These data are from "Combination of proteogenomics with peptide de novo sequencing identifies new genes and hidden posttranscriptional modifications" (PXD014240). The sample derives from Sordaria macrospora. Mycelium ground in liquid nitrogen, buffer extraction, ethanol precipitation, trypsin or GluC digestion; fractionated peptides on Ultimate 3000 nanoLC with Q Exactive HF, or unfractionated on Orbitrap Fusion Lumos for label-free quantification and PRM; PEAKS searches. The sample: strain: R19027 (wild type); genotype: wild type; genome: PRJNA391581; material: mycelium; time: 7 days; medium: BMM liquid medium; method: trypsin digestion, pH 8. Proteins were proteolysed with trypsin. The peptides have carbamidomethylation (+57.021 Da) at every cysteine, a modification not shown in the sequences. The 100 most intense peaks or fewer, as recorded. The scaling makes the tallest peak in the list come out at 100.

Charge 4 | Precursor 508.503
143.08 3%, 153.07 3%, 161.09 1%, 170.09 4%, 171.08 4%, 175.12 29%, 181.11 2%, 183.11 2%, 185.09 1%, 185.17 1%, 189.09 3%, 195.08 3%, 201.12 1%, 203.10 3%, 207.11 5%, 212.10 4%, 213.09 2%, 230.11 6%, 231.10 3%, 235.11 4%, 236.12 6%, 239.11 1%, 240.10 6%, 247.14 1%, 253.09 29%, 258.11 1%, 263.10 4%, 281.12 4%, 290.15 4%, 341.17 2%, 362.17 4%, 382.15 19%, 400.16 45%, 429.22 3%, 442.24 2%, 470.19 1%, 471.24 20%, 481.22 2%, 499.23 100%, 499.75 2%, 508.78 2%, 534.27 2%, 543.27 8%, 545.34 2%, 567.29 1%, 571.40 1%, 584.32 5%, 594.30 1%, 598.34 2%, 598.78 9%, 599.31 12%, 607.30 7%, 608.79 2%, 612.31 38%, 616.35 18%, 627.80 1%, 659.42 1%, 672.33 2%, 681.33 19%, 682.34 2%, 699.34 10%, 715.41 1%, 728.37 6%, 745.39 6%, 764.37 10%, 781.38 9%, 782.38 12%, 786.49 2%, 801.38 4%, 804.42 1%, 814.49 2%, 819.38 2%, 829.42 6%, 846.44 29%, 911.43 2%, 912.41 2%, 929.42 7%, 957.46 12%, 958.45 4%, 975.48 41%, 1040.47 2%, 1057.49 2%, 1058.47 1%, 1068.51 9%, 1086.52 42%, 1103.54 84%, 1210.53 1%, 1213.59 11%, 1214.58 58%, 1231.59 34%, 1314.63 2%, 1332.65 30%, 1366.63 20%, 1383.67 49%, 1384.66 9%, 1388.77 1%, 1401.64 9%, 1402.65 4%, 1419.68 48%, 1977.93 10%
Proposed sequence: HDFVLSTQQETEGLRDR (prob. 99%)
Formula: C85H135N27O31; Theoretical neutral mass: 2029.9817 Da; Intensity explained: 77%; Backbone bonds with an ion: 13 of 16; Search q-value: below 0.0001; From protein: Uncharacterized protein (SMACR_05423, A0A8S8ZIX9); Residues: 307-323; Precursor neutral mass: 2029.983 Da
Assignments:
internal ST-CO 161.09
internal ST-H2O 171.08
y1+ 175.12
internal LS-H2O 183.11
internal ST 189.09
internal LS 201.12
internal ET-CO 203.10
internal TQ-H2O 212.10
internal ET-H2O 213.09
internal TQ 230.11
internal ET 231.10
internal DF-CO 235.11
internal QE-H2O 240.10
internal FV 247.14
b2+ 253.09
internal QE 258.11
internal DF 263.10
y2+ 290.15
b6-H2O++ 341.17
internal DFV 362.17
b3-H2O+ 382.15
b3+ 400.16
y3-NH3+ 429.22
internal GLRD 442.24
a4+ 471.24
b4-H2O+ 481.22
b4+ 499.23
y9-H2O++ 543.27
a5+ 584.32
b5-H2O+ 594.30
y5-H2O+ 598.34
y10-H2O++ 607.30
b5+ 612.31
y5+ 616.35
b6-H2O+ 681.33
b6-H2O+ isotope 682.34
b6+ 699.34
y6-NH3+ 728.37
y6+ 745.39
b7-H2O+ 782.38
y7-NH3+ 829.42
y7+ 846.44
b8-NH3+ 911.43
y8+ 975.48
y9-NH3+ 1086.52
y9+ 1103.54
y10-H2O+ 1213.59
y10-NH3+ 1214.58
y10+ 1231.59
y11+ 1332.65
y12+ 1419.68